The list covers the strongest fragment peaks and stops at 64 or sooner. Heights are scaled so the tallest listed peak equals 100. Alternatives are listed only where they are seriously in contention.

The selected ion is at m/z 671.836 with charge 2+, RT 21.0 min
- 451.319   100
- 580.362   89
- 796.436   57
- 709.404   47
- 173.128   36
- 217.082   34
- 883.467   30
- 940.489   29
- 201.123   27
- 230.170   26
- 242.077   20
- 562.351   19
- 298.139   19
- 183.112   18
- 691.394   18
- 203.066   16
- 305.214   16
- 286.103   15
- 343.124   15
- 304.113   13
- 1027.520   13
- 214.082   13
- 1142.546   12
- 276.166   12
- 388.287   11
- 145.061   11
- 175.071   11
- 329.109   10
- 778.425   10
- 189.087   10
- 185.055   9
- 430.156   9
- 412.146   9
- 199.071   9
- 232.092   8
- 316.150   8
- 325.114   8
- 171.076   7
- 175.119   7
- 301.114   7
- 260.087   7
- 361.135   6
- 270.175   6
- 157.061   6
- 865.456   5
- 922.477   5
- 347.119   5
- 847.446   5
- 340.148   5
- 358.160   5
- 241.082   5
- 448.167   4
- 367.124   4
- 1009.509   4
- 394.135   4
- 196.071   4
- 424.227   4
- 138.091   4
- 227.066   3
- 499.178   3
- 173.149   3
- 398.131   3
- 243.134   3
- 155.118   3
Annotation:
internal SG	145.061
internal SS-H2O	157.061
a2	173.128
internal SS	175.071
b2-H2O	183.112
internal DS-H2O	185.055
internal TD-CO	189.087
internal TD-H2O	199.071
b2	201.123
internal DS	203.066
internal SGS-H2O	214.082
internal TD	217.082
internal SGS	232.092
internal DSG-H2O	242.077
internal DSG	260.087
internal TDS-H2O	286.103
b3-H2O	298.139
internal TDS	304.113
whole tag	305.214
b3	316.150
internal DSGS	347.119
internal TDSG	361.135
y1	451.319
y2-H2O	562.351
y2	580.362
y3-H2O	691.394
y3	709.404
y4-H2O	778.425
y4	796.436
y5-H2O	865.456
y5	883.467
y6-H2O	922.477
y6	940.489
y7-H2O	1009.509
y7	1027.520
y8	1142.546
Possible identities:
1) VTDSGSSEEK[+304.2071], almost certain, 99%
Elemental formula: C48[13C]7H92N12[15N]2O24 | Calculated monoisotopic mass: 1341.6584 Da | Bond coverage: 8 of 9 | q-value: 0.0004

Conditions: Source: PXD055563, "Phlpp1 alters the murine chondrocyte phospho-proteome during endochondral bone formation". Sample organism: Mus musculus. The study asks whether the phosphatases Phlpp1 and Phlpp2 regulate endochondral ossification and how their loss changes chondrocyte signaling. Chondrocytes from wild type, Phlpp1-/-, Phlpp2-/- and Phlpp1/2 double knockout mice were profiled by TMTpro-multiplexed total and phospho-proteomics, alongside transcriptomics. The peptides result from digestion with trypsin. MS instrument: Orbitrap Fusion Lumos.